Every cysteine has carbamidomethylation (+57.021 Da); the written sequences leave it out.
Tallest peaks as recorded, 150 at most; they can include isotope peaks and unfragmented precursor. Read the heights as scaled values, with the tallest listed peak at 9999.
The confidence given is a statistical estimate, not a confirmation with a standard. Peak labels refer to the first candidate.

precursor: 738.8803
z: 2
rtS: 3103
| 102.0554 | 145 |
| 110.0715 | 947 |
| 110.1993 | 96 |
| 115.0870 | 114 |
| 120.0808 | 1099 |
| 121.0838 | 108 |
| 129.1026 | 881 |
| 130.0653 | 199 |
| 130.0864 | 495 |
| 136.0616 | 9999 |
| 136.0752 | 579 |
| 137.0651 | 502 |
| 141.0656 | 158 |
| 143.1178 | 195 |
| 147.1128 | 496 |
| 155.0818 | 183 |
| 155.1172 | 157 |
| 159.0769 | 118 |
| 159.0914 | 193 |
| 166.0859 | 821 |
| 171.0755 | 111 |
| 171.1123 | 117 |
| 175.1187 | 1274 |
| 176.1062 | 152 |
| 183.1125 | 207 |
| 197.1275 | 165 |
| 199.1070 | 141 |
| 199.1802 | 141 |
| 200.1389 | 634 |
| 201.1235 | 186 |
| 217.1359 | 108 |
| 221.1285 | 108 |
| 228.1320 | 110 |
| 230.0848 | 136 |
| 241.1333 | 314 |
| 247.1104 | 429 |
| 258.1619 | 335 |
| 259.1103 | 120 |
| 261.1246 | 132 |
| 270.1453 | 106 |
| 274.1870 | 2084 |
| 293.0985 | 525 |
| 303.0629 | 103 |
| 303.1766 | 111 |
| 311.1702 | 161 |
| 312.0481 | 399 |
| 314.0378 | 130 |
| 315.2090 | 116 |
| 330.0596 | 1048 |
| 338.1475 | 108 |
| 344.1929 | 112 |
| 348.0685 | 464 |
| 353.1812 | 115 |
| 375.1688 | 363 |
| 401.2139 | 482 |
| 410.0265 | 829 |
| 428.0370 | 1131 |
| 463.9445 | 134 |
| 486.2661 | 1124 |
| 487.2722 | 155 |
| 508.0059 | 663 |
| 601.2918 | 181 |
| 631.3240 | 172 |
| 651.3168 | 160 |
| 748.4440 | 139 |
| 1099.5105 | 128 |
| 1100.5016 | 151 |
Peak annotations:
immonium F 120.0808
immonium F isotope 121.0838
y1 175.1187
b2-CH4SO 183.1125
b2 247.1104
y2 274.1870
b3-CH4SO 311.1702
b3 375.1688
y4 486.2661
y4 isotope 487.2722
y5 601.2918
Leading candidate: VM(+15.99)QLQFIDPDVR (prob. 0.99)
Mods: oxidation on M2
Elemental formula: C65H105N17O20S
Precursor error: +1.2 ppm
Neutral mass: 1475.746 Da
Residues whose order the peaks leave open: V1-M2, L4-I7, P9-D10

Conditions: The material is from Klebsiella pneumoniae. Sample details: extract: phosphopeptide enrichment. Cleaved with trypsin. Acquisition instrument: TripleTOF 5600.